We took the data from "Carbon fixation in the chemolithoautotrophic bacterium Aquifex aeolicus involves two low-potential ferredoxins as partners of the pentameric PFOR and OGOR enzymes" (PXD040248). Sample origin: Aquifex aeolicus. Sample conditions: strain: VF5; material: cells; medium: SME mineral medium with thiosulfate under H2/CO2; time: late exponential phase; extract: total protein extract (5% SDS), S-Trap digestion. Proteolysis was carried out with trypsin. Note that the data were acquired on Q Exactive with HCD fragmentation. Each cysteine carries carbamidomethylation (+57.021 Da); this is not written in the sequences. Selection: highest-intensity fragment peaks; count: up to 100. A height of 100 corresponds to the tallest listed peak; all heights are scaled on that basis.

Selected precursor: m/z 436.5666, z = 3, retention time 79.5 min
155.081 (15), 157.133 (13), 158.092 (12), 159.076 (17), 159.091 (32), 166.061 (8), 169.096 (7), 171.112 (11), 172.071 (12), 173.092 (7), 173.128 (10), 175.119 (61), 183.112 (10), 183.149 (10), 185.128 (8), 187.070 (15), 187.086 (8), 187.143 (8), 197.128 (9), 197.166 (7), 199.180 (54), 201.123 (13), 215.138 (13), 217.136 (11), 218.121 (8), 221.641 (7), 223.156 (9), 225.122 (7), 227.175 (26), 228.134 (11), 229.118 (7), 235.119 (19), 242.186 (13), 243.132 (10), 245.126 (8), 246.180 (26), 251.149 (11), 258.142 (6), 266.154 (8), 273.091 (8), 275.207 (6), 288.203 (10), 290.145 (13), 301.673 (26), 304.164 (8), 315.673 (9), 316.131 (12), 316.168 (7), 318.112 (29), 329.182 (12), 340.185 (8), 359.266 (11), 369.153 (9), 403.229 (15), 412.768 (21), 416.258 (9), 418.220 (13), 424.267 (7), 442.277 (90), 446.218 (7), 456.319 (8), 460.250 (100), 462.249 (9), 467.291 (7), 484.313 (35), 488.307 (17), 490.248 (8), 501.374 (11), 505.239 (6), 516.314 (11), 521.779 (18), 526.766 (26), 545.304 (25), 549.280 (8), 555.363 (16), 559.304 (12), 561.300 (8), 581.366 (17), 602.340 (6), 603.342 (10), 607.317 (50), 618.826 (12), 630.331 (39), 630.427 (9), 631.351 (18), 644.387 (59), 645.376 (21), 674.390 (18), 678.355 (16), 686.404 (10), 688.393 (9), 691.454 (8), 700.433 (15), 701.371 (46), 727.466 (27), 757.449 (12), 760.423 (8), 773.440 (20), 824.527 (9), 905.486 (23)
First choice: APPHGGLAFGLDR
Certainty: secure, 99%
Elemental formula: C59H90N18O16
Backbone bonds with an ion: 10 of 12
Protein match: Aspartate--tRNA(Asp/Asn) ligase (aspS, O67589)
Protein positions: 543-555
Peptide ends: one end was not made by the enzyme
Peaks accounted for:
y1-NH3	158.092
b2	169.096
y1	175.119
internal-GGL	228.134
y2	290.145
y5^2	304.164
b7^2	315.673
y3	403.229
y4	460.250
y10^2	521.779
y11-H2O^2	561.300
a7	602.340
y5	607.317
y12^2	618.826
b7	630.331
y6	678.355
b8	701.371
y9	905.486